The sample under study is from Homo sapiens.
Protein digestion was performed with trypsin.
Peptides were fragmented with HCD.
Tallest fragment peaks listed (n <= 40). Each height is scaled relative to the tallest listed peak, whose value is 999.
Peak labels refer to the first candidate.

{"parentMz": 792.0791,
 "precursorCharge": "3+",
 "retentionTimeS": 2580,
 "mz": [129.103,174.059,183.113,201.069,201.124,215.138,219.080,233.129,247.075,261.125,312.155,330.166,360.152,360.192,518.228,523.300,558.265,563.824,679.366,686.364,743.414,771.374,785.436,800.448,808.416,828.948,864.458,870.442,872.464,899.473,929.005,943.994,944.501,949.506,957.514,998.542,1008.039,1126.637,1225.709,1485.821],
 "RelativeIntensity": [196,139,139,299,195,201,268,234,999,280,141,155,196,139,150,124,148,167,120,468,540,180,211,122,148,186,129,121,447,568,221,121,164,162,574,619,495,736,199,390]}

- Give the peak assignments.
  129.10,y_1-H2O
183.11,LS-H2O internal
201.12,LS internal
215.14,IT internal
219.08,a_2
233.13,PY-CO internal
247.08,b_2
261.13,PY internal
312.16,DIT-H2O internal
330.17,DIT internal
360.19,PYV internal
518.23,b_5
523.30,y_4
563.82,y_9 2+
686.36,y_5
743.41,y_12 2+
785.44,y_6
828.95,y_14 2+
872.46,y_15 2+
899.47,y_7
929.01,y_16 2+
957.51,y_17 2+
998.54,y_8
1008.04,y_18 2+
1126.64,y_9
1225.71,y_10
1485.82,y_12

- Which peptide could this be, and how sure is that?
  MDITGLSGNPYVKVNVYYGRK [almost certain]

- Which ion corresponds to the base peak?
  The peak at m/z 247.075 comes from b_2, that is, the first 2 residues (MD), charge 1+.